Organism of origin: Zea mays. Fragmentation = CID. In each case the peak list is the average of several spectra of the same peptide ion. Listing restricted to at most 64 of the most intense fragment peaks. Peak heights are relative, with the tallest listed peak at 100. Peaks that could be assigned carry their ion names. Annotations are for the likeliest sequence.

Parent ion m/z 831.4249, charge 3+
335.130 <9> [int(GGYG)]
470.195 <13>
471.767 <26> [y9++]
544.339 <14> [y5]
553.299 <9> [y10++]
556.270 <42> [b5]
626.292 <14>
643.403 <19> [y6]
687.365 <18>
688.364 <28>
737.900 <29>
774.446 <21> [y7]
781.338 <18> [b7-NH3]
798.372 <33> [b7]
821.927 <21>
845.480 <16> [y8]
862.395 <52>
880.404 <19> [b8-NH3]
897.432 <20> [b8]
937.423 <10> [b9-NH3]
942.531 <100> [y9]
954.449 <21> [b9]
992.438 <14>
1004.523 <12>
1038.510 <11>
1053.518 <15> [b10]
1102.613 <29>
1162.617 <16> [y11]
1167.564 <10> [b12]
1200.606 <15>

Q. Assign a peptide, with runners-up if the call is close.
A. {"QANLENQVGVGGYGYPAMVALNVK": "99%"}